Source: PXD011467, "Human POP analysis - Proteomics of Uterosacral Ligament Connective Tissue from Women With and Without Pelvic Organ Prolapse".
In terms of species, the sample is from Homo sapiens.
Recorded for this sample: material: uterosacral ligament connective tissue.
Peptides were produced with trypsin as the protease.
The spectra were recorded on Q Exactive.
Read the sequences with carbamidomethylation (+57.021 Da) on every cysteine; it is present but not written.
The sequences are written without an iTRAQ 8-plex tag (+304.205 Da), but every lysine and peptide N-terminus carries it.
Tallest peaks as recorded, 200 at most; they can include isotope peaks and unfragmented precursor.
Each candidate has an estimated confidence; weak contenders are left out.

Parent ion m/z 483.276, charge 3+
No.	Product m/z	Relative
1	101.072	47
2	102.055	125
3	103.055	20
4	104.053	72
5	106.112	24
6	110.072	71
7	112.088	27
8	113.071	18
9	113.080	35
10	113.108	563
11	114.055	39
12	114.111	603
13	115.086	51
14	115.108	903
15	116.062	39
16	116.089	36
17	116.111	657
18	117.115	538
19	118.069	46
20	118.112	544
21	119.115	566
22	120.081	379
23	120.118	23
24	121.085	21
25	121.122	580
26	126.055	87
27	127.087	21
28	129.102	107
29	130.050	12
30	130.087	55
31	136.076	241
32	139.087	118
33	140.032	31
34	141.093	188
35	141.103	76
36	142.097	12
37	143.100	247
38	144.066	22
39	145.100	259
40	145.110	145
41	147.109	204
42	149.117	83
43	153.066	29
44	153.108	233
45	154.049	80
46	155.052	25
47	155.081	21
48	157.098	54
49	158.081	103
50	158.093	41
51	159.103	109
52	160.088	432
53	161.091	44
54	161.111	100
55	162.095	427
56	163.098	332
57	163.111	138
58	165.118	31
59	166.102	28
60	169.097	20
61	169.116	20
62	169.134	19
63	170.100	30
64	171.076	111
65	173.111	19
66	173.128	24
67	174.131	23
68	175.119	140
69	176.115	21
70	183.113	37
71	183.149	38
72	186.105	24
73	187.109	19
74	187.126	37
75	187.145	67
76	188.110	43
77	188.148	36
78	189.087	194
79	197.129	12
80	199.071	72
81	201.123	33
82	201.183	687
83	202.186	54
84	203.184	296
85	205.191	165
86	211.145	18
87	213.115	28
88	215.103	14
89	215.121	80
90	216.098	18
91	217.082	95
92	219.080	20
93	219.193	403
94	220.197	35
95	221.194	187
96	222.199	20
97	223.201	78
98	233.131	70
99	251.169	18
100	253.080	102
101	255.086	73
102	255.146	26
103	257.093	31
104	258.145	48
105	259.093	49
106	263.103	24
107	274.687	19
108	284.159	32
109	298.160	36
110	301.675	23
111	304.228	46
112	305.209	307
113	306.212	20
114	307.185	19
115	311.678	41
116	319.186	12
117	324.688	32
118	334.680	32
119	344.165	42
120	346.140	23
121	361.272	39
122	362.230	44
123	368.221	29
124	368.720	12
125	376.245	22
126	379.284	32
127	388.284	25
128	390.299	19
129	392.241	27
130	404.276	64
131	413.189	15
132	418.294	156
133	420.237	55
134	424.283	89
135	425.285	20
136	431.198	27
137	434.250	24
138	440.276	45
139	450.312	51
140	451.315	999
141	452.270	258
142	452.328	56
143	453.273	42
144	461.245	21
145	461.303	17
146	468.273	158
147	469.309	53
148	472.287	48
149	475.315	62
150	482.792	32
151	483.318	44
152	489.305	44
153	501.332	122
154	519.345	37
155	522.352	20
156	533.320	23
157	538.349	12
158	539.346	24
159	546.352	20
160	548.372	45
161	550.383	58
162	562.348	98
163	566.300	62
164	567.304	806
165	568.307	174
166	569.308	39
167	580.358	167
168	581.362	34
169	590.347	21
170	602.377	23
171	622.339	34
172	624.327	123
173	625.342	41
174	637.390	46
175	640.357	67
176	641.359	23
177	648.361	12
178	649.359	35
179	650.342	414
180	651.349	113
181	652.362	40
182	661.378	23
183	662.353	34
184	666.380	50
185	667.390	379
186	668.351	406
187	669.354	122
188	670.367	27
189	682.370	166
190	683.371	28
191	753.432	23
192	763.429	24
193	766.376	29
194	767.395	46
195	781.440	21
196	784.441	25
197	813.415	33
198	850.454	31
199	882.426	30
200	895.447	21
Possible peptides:
1. FDTISEK [95%]
Modifications: only the fixed ones
Molecular formula: C51[13C]14H106N14[15N]2O20
Monoisotopic mass: 1446.8180 Da
Share of listed intensity explained: 44%
Bonds covered: 5 of 6
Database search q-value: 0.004
Order not fixed by the main ion series: F1-D2
Peaks accounted for: 451.315 -> y1, 580.358 -> y2, 667.390 -> y3, 567.304 -> b2, 668.351 -> b3, 781.440 -> b4, 562.348 -> y2-H2O, 650.342 -> b3-H2O, 763.429 -> b4-H2O, 850.454 -> b5-H2O, 424.283 -> a1, 640.357 -> a3, 102.055 -> imm E, 305.209 -> whole tag, 113.108 -> reporter ion, 114.111 -> reporter ion, 115.108 -> reporter ion, 116.111 -> reporter ion, 117.115 -> reporter ion, 118.112 -> reporter ion, 119.115 -> reporter ion, 120.118 -> reporter ion, 121.122 -> reporter ion, 306.212 -> whole tag 13C, 425.285 -> a1 13C, 568.307 -> b2 13C, 569.308 -> b2 13C2, 581.362 -> y2 13C, 641.359 -> a3 13C, 651.349 -> b3-H2O 13C, 669.354 -> b3 13C